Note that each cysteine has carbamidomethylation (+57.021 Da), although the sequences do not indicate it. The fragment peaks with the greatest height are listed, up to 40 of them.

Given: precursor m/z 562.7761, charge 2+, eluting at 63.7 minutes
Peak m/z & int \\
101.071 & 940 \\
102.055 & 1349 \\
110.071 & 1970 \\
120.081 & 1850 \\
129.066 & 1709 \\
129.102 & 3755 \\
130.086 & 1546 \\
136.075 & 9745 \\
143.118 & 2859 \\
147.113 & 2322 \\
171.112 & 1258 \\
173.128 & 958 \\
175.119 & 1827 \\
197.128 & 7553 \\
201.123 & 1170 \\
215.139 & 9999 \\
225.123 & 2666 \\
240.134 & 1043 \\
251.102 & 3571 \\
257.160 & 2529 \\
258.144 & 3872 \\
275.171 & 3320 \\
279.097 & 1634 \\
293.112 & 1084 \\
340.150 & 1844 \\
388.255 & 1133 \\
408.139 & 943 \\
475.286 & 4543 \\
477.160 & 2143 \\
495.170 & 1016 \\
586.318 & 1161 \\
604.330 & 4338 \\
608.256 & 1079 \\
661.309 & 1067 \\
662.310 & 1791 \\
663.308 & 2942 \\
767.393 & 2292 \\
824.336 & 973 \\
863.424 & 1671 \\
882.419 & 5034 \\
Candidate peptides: {"EIDYESIQK": 0.99}
Formula: C49H77N11O19
Theoretical neutral mass: 1123.5397 Da
Error: -1.8 ppm
Bond coverage: 7 of 8
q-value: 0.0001
Observed mass: 1123.538 Da
Order not shown by the fragments: E1-I2
Ions assigned: y1 (147.113), y2 (275.171), y3 (388.255), y4 (475.286), y5 (604.330), y6 (767.393), y7 (882.419), y1-H2O (129.102), y1-NH3 (130.086), y2-H2O (257.160), y2-NH3 (258.144), y5-H2O (586.318), b2-H2O (225.123), b3-H2O (340.150), a1 (102.055), a2 (215.139), int SI-CO (173.128), int SI (201.123), int DY-CO (251.102), int DY (279.097), int YE (293.112), int DYE (408.139), int DYES (495.170), imm(Q) (101.071), imm(Y) (136.075)

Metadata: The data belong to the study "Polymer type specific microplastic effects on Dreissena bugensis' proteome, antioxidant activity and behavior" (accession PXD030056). The sample originates from Dreissena rostriformis bugensis. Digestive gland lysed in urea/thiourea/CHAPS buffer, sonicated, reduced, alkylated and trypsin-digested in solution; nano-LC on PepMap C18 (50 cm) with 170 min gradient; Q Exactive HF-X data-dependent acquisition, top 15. Conditions of this sample: material: digestive gland. enzyme=trypsin. Tandem mass spectra were obtained on Q Exactive HF-X.